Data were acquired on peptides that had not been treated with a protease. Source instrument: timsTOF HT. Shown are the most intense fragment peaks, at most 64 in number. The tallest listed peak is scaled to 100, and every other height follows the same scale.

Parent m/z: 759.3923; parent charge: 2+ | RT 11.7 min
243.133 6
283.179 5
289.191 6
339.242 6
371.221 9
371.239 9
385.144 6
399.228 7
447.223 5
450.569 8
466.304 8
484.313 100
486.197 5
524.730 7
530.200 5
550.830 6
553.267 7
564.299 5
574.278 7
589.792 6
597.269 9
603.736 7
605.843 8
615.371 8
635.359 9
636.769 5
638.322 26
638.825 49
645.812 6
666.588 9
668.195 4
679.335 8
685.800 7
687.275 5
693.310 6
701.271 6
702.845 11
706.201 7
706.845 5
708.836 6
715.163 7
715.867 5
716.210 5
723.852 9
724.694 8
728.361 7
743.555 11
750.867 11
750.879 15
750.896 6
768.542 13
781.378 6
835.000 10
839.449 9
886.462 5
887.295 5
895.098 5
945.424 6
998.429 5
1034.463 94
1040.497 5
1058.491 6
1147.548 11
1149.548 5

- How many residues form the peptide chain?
  14 residues long.

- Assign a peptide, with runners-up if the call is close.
  - LEKLPEEDSSTAKA [0.99]

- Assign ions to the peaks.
  289.191 y3, 564.299 y6, 679.335 y7, 1034.463 y10, 1147.548 y11, 574.278 y11++, 638.322 y12++, 702.845 y13++, 243.133 b2, 484.313 b4, 839.449 b7, 466.304 b4-H2O, 750.879 precursor-NH3++, 339.242 KLP internal